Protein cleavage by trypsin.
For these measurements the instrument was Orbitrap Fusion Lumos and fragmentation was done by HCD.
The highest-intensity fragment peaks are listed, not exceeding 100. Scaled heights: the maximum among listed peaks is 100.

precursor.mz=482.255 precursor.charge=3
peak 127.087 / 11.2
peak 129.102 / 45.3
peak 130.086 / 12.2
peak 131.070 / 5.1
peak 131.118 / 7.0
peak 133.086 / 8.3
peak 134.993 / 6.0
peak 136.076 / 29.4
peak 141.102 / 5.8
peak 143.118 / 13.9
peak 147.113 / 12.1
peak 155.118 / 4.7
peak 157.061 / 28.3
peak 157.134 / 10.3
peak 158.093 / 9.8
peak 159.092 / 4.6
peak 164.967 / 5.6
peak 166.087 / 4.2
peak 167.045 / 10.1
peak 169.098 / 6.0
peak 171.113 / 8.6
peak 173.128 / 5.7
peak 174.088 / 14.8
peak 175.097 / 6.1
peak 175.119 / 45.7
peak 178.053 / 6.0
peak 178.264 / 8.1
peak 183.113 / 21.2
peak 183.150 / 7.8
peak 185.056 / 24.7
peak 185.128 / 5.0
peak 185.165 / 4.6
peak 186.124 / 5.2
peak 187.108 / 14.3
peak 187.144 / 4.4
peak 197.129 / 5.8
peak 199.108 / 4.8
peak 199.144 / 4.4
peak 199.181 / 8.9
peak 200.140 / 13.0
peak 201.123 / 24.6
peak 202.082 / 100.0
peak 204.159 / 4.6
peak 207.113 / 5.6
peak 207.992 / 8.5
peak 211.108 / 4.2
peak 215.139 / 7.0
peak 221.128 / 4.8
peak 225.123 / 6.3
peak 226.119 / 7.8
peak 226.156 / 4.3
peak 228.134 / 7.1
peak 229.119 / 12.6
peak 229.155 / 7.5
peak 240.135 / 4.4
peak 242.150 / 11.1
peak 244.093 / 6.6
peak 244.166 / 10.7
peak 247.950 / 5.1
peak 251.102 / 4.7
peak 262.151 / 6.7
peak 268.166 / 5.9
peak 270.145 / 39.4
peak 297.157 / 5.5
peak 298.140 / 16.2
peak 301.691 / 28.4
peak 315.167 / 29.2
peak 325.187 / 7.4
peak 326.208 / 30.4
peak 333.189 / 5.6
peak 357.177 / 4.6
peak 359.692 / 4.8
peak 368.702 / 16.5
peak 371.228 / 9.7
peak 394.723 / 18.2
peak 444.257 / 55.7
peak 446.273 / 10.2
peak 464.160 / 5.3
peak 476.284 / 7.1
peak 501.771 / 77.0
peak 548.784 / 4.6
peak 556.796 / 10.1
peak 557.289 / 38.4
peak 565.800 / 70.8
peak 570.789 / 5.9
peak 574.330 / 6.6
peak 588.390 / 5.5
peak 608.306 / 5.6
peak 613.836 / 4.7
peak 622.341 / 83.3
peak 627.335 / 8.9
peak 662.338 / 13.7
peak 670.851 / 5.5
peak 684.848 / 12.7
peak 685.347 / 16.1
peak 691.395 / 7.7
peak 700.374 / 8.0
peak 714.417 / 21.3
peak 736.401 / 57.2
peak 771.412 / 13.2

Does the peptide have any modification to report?
No modification to report.

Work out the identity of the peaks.
143.118 = VA-CO internal | 157.134 = LA-CO internal | 158.093 = y(1)-NH3 | 171.113 = VA internal | 174.088 = a(2) | 175.119 = y(1) | 185.056 = b(2)-NH3 | 185.128 = LA internal | 200.140 = NL-CO internal | 202.082 = b(2) | 228.134 = NL internal | 242.150 = LQ internal | 244.093 = QD internal | 262.151 = y(2) | 297.157 = b(3)-H2O | 298.140 = b(3)-NH3 | 301.691 = y(5)++ | 315.167 = b(3) | 333.189 = y(3) | 357.177 = LQD internal | 394.723 = y(7)++ | 444.257 = y(8)++ | 446.273 = y(4) | 501.771 = y(9)++ | 557.289 = y(10)-NH3++ | 565.800 = y(10)++ | 622.341 = y(11)++ | 670.851 = y(12)-NH3++ | 700.374 = y(6)-NH3 | 771.412 = y(7)-NH3

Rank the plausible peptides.
SNLQDVADRLASR
Chance of being right: 99%

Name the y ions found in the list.
y1, y2, y3, y4, y5, y7, y8, y9, y10 and y11.